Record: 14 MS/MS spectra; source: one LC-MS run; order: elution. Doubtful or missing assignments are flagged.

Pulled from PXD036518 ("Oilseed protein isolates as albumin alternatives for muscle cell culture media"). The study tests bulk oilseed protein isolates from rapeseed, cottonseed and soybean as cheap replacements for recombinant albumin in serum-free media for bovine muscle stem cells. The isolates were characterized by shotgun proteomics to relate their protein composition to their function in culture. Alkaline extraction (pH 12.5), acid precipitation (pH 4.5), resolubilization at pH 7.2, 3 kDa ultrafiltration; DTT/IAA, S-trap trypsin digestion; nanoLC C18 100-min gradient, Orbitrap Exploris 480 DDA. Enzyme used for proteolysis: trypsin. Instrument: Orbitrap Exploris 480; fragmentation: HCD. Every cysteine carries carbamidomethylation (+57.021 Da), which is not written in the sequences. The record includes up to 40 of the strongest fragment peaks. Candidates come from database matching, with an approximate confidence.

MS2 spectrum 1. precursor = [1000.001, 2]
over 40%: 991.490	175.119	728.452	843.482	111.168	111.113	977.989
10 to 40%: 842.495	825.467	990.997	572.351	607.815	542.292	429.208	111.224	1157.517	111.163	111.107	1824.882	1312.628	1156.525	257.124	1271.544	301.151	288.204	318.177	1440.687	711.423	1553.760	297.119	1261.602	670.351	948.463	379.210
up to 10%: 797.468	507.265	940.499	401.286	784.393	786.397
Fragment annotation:
- y1+, 175.12
- y2+, 288.20
- y3+, 401.29
- y5+, 572.35
- y6+, 728.45
- y7+, 843.48
- b3+, 301.15
- b4+, 429.21
- b5+, 542.29
- b6+, 670.35
- b7+, 784.39
- b10+, 1156.53
- b11+, 1271.54
- b16+, 1824.88
- y6-NH3+, 711.42
- y8-H2O+, 940.50
- y11-NH3+, 1312.63
- y12-NH3+, 1440.69
- y13-NH3+, 1553.76
- prec-H2O++, 991.00
- prec-NH3++, 991.49
- int QQ, 257.12
First choice: TAQQLQNQ(+0.98)QDN(+0.98)RGNIIR (30%); alternatively TAQQLQNQQ(+0.98)DN(+0.98)RGNIIR (25%); alternatively TAQQLQN(+0.98)QQDN(+0.98)RGNIIR (25%); alternatively TAQQLQN(+0.98)Q(+0.98)QDNRGNIIR (5%); alternatively anything else (15%)
Same sequence; the site is what is uncertain.

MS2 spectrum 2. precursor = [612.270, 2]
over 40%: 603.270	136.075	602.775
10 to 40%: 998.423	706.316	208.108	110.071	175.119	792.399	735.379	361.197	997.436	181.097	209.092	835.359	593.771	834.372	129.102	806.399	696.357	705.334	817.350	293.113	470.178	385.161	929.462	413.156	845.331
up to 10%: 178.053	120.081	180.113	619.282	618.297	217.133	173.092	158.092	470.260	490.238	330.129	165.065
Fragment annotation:
- y1+, 175.12
- y2+, 361.20
- y3+, 490.24
- y4+, 619.28
- y5+, 706.32
- y6+, 835.36
- y7+, 998.42
- y1-NH3+, 158.09
- y6-H2O+, 817.35
- b2-H2O+, 208.11
- b2-NH3+, 209.09
- b7-H2O+, 845.33
- prec-H2O++, 603.27
- int YE, 293.11
- immonium Y, 136.08
First choice: QPYESEQ(+0.98)WR (99%)

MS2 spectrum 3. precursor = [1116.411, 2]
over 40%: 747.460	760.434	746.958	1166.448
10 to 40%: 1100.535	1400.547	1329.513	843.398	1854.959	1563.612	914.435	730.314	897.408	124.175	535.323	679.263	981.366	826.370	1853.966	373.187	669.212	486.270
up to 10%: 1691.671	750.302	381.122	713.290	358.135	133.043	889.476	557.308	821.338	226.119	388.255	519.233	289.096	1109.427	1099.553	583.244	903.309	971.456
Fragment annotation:
- y4+, 519.23
- y5+, 679.26
- y6+, 750.30
- y7+, 821.34
- y8+, 981.37
- y9+, 1109.43
- y10+, 1166.45
- y11+, 1329.51
- y12+, 1400.55
- y13+, 1563.61
- y15+, 1691.67
- b3+, 381.12
- b6+, 669.21
- b8+, 903.31
- int CGA, 289.10
- immonium C(cam), 133.04
First choice: YGCCGAYAYGQCAACCSRP (99%)

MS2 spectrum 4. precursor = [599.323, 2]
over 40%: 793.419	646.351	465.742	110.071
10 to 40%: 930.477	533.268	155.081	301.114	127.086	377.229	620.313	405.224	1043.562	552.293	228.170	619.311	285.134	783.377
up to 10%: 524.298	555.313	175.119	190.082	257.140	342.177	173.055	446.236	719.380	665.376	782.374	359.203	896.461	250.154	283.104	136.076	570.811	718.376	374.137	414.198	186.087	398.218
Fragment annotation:
- y1+, 175.12
- y3+, 359.20
- y4+, 446.24
- y5+, 533.27
- y6+, 646.35
- y7+, 793.42
- y8+, 930.48
- y8++, 465.74
- y9+, 1043.56
- y10++, 570.81
- b2+, 155.08
- b4+, 405.22
- b5+, 552.29
- b6+, 665.38
- y3-NH3+, 342.18
- b3-H2O+, 250.15
- a2+, 127.09
- a4+, 377.23
- a5+, 524.30
- int HF-CO, 257.14
- int HF, 285.13
- int LHF, 398.22
- immonium H, 110.07
First choice: GPLHFISSPSR (99%)

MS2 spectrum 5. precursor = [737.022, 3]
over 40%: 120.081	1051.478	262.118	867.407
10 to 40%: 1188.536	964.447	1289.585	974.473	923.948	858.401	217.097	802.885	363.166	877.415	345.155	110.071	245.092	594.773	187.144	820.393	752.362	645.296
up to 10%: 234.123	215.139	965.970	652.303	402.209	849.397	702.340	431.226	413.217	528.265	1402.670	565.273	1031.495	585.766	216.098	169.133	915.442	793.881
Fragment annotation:
- y4+, 402.21
- y5+, 565.27
- y6+, 652.30
- y8+, 820.39
- y9+, 877.42
- y10+, 964.45
- y11+, 1051.48
- y12+, 1188.54
- y12++, 594.77
- y13+, 1289.59
- y13++, 645.30
- y14+, 1402.67
- y15++, 752.36
- y16++, 802.89
- y17++, 867.41
- y18++, 923.95
- y19++, 974.47
- y20++, 1031.50
- b2+, 262.12
- b3+, 363.17
- y12-H2O++, 585.77
- y16-H2O++, 793.88
- y17-H2O++, 858.40
- y18-NH3++, 915.44
- b2-NH3+, 245.09
- b3-H2O+, 345.16
- a2+, 234.12
- int TI-CO, 187.14
- int TI, 215.14
- int NT, 216.10
- immonium H, 110.07
- immonium F, 120.08
First choice: FNTIETTLTHSSGPASYGGP(+15.99)R (70%); alternatively anything else (30%)

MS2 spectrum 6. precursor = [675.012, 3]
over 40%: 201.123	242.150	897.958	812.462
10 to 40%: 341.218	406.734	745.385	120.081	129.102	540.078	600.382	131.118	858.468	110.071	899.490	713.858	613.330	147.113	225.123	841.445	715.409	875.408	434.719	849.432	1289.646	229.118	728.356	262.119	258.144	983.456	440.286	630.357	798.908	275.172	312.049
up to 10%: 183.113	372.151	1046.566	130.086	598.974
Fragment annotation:
- y1+, 147.11
- b2+, 242.15
- b3+, 341.22
- b4+, 440.29
- y1-H2O+, 129.10
- y1-NH3+, 130.09
- b2-NH3+, 225.12
First choice: QLVVSEDPKLYSPSSM(+15.99)PK selected as M+2 (35%); alternatively VGAIM(+15.99)GIGIAYAGSQNDQIK selected as M+1 (10%); alternatively anything else (55%)
More than one sequence is compatible with the scan.

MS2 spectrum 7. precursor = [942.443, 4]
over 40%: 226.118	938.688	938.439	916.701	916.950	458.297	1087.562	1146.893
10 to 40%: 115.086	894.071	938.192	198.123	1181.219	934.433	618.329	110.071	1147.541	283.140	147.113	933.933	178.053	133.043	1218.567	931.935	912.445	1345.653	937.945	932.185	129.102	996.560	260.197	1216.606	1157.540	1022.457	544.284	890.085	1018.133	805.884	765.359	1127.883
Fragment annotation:
- y1+, 147.11
- y2+, 260.20
- y4+, 458.30
- y5+, 618.33
- y9+, 1087.56
- y9++, 544.28
- y10+, 1216.61
- y11+, 1345.65
- y13++, 805.88
- y15++, 937.95
- b17++, 1022.46
- b19++, 1147.54
- b19+++, 765.36
- b22+++, 894.07
- y1-H2O+, 129.10
- b16-NH3++, 938.44
- prec-NH3++++, 938.19
- int QGP, 283.14
- immonium H, 110.07
- immonium C(cam), 133.04
First choice: SQGPQQRPPLLQQCCNELHQEEPLCVCPTLK + a sodium ion in place of a proton (+21.982 Da) (site open) (40%); alternatively anything else (60%)

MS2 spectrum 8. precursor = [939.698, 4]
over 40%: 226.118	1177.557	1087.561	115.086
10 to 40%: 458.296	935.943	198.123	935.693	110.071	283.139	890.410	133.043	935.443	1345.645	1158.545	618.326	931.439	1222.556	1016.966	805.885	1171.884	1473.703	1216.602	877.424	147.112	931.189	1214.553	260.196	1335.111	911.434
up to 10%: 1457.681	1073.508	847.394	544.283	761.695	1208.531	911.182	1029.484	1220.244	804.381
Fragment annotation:
- y1+, 147.11
- y2+, 260.20
- y4+, 458.30
- y5+, 618.33
- y7+, 877.42
- y9+, 1087.56
- y9++, 544.28
- y10+, 1216.60
- y11+, 1345.65
- y12+, 1473.70
- y13++, 805.89
- y28+++, 1158.55
- y29+++, 1177.56
- y30+++, 1220.24
- b2+, 226.12
- b3+, 283.14
- b17++, 1016.97
- b18++, 1073.51
- b19+++, 761.70
- b20+++, 804.38
- b21+++, 847.39
- b22++, 1335.11
- b22+++, 890.41
- a2+, 198.12
- prec-NH3++++, 935.44
- immonium H, 110.07
- immonium C(cam), 133.04
- prec-NH3++++ iso1, 935.69
- prec-NH3++++ iso2, 935.94
First choice: PQGPQQRPPLLQQCCN(+0.98)ELHQEEPLCVCPTLK (45%); alternatively PQGPQQRPPLLQQ(+0.98)CCNELHQEEPLCVCPTLK (20%); alternatively PQGPQQRPPLLQ(+0.98)QCCNELHQEEPLCVCPTLK (10%); alternatively PQGPQ(+0.98)QRPPLLQQCCNELHQEEPLCVCPTLK (10%); alternatively anything else (15%)
Same sequence; the site is what is uncertain.

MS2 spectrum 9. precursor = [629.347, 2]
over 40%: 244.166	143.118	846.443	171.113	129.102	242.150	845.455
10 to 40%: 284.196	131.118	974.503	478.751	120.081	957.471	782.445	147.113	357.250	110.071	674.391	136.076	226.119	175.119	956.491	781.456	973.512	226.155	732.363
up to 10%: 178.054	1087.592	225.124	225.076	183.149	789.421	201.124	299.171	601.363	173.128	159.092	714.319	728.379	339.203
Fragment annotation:
- y1+, 147.11
- y2+, 244.17
- y3+, 357.25
- y6+, 674.39
- y7+, 789.42
- y8+, 846.44
- y9+, 974.50
- y10+, 1087.59
- b2+, 171.11
- b3+, 284.20
- y1-H2O+, 129.10
- y2-H2O+, 226.16
- y8-CH4SO+, 782.45
- y9-NH3+, 957.47
- a2+, 143.12
- int LQ, 242.15
- int LQG, 299.17
First choice: GILQGN(+0.98)AM(+15.99)VLPK (50%); alternatively GIIQGN(+0.98)AM(+15.99)VLPK (50%)
These differ only by I and L, which have the same mass.

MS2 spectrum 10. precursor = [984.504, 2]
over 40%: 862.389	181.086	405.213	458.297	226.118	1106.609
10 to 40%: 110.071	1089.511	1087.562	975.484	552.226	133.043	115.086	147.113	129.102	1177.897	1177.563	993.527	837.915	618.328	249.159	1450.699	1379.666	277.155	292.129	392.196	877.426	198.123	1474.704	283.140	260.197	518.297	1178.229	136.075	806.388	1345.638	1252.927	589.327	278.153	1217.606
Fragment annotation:
- y1+, 147.11
- y2+, 278.15
- y3+, 392.20
- y4+, 552.23
- y7+, 862.39
- y9+, 1089.51
- y10+, 1379.67
- y11+, 1450.70
- b2+, 277.16
- b3+, 405.21
- b4+, 518.30
- b7+, 993.53
- b8+, 1106.61
- y1-H2O+, 129.10
- y13-NH3++, 837.92
- a2+, 249.16
- int YQ, 292.13
- immonium C(cam), 133.04
- immonium Y, 136.08
First choice: IYQIAK(+162.05)NLPNVCNMK (90%)

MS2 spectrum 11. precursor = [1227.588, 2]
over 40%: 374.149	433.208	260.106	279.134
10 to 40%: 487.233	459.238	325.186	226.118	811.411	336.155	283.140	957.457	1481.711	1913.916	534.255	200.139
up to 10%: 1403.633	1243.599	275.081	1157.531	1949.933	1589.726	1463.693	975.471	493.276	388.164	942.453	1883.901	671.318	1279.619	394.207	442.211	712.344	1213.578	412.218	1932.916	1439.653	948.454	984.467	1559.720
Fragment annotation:
- y2+, 279.13
- y3+, 336.16
- y4+, 433.21
- y5+, 534.26
- y16++, 984.47
- b2+, 260.11
- b3+, 374.15
- b4+, 487.23
- b6+, 712.34
- b7+, 811.41
- y10-H2O+, 1279.62
- y11-H2O+, 1439.65
- y16-H2O+, 1949.93
- y16-H2O++, 975.47
- a4+, 459.24
- int PQ, 226.12
- int CN, 275.08
- int NIP, 325.19
- int CNI, 388.16
- int PQVS, 412.22
- int PQVSVC, 671.32
First choice: VCNIPQVSVCPFQK(+162.05)TTPGPY (90%)

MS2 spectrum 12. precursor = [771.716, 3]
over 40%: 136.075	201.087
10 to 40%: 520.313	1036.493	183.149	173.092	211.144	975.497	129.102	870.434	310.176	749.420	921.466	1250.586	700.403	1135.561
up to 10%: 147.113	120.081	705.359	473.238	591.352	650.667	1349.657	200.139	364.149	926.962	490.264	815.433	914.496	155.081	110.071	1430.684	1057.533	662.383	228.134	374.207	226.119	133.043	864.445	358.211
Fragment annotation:
- y1+, 147.11
- y2+, 310.18
- y4+, 520.31
- y5+, 591.35
- y6+, 662.38
- y7+, 749.42
- y8+, 864.45
- y9+, 921.47
- y10+, 1036.49
- y11+, 1135.56
- y12+, 1250.59
- y13+, 1349.66
- y16++, 870.43
- y17++, 926.96
- y18++, 975.50
- y18+++, 650.67
- b2+, 201.09
- b3+, 364.15
- y1-H2O+, 129.10
- a2+, 173.09
- int PI-CO, 183.15
- int PI, 211.14
- int PIF, 358.21
- int YPI, 374.21
- int PIFD, 473.24
- int FDKV, 490.26
- int PIFDKV, 700.40
- immonium F, 120.08
- immonium Y, 136.08
First choice: AEYPIFDKVDVN(+0.98)GDSAAPIYK (99%)

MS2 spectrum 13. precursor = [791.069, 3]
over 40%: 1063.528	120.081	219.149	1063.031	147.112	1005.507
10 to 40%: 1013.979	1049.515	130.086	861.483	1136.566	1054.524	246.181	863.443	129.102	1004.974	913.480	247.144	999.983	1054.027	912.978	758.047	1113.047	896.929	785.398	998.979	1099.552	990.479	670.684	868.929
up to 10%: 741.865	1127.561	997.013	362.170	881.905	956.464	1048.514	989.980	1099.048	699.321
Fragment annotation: no ion series assigned
First choice: no peptide assigned

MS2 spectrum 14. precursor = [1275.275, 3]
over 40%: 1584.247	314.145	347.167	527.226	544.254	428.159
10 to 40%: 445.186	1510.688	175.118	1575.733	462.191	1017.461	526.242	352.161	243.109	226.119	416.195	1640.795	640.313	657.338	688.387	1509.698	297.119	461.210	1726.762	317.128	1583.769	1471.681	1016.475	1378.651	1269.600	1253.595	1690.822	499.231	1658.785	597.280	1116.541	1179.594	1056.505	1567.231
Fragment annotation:
- y1+, 175.12
- y3+, 347.17
- y4+, 462.19
- y9+, 1017.46
- y10+, 1116.54
- y14+, 1510.69
- y16+, 1726.76
- y26++, 1378.65
- y27++, 1471.68
- y29++, 1584.25
- y30++, 1640.80
- b2+, 243.11
- b3+, 314.15
- b4+, 445.19
- b5+, 544.25
- b6+, 657.34
- b11+, 1253.60
- y29-NH3++, 1575.73
- b3-NH3+, 297.12
- b4-NH3+, 428.16
- b5-H2O+, 526.24
- b5-NH3+, 527.23
- b6-NH3+, 640.31
- prec-NH3+++, 1269.60
- int PQ, 226.12
- int NAM, 317.13
- int NAMV, 416.20
- int PQWNA, 597.28
First choice: QNAMVLPQWNANANAVLYVTDGEAHVQVVNDN(+0.98)GDR (80%); alternatively anything else (20%)